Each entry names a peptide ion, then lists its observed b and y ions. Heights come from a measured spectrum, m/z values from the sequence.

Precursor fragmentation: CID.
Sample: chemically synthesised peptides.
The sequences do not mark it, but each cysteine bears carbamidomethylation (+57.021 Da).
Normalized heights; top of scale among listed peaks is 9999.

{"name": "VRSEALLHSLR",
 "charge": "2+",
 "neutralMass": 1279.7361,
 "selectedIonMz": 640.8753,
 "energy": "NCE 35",
 "ms2": [[256.177,1600,"b_2"],[272.148,1300,"b_5^2"],[288.203,800,"y_2"],[313.193,200,"y_5^2"],[328.690,200,"b_6^2"],[343.209,600,"b_3"],[375.235,1899,"y_3"],[385.232,600,"b_7^2"],[405.253,400,"y_7^2"],[453.761,1800,"b_8^2"],[469.775,200,"y_8^2"],[472.251,3798,"b_4"],[497.277,5400,"b_9^2"],[512.294,4199,"y_4"],[513.291,1999,"y_9^2"],[543.289,900,"b_5"],[553.819,1800,"b_10^2"],[591.341,1500,"y_10^2"],[625.378,5297,"y_5"],[656.373,1600,"b_6"],[738.462,2400,"y_6"],[769.457,6498,"b_7"],[809.499,7900,"y_7"],[906.516,2700,"b_8"],[938.542,2199,"y_8"],[993.548,1100,"b_9"],[1025.574,9999,"y_9"],[1106.632,3999,"b_10"]]}

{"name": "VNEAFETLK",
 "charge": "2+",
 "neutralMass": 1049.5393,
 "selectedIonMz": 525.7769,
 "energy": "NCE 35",
 "ms2": [[214.119,3200,"b_2"],[245.647,300,"y_4^2"],[260.197,600,"y_2"],[319.181,300,"y_5^2"],[343.161,2700,"b_3"],[361.245,1600,"y_3"],[414.198,1899,"b_4"],[419.221,1000,"y_7^2"],[476.243,1400,"y_8^2"],[490.287,3798,"y_4"],[561.267,900,"b_5"],[637.356,7797,"y_5"],[690.309,1400,"b_6"],[708.393,6601,"y_6"],[791.357,2900,"b_7"],[837.435,9999,"y_7"],[904.441,1899,"b_8"],[951.478,1500,"y_8"]]}

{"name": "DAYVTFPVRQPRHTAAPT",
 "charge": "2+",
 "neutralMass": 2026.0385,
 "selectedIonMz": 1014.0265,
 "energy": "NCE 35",
 "ms2": [[350.135,200,"b_3"],[550.251,100,"b_5"],[597.299,200,"y_6"],[665.871,200,"y_12^2"],[715.881,300,"b_12^2"],[739.405,300,"y_13^2"],[784.410,100,"b_13^2"],[789.929,300,"y_14^2"],[834.934,300,"b_14^2"],[839.463,500,"y_15^2"],[850.453,700,"y_8"],[870.452,300,"b_15^2"],[905.971,1400,"b_16^2"],[920.995,100,"y_16^2"],[954.497,600,"b_17^2"],[956.513,9999,"y_17^2"],[978.512,300,"y_9"],[1049.542,400,"b_9"],[1177.600,400,"b_10"],[1274.653,100,"b_11"],[1330.734,200,"y_12"],[1430.754,300,"b_12"]]}

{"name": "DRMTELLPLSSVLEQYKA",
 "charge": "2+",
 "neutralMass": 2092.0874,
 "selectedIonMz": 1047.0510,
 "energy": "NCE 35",
 "ms2": [[381.213,300,"y_3"],[403.176,200,"b_3"],[504.223,100,"b_4"],[509.272,400,"y_4"],[535.289,100,"b_9^2"],[578.805,100,"b_10^2"],[633.266,1100,"b_5"],[638.314,600,"y_5"],[671.855,200,"b_12^2"],[728.397,300,"b_13^2"],[730.922,100,"y_13^2"],[746.350,1700,"b_6"],[751.398,800,"y_6"],[792.919,200,"b_14^2"],[795.443,200,"y_14^2"],[850.467,400,"y_7"],[856.948,300,"b_15^2"],[859.434,9999,"b_7"],[911.487,400,"y_16^2"],[937.499,700,"y_8"],[938.480,1400,"b_16^2"],[956.487,500,"b_8"],[989.538,6298,"y_17^2"],[1002.527,1300,"b_17^2"],[1024.531,1100,"y_9"],[1069.571,1100,"b_9"],[1137.615,200,"y_10"],[1156.603,800,"b_10"],[1234.668,5000,"y_11"],[1243.635,700,"b_11"],[1342.703,1500,"b_12"],[1347.752,700,"y_12"],[1455.788,1400,"b_13"],[1460.836,500,"y_13"],[1584.830,1600,"b_14"],[1589.879,100,"y_14"],[1712.889,1100,"b_15"],[1875.952,900,"b_16"]]}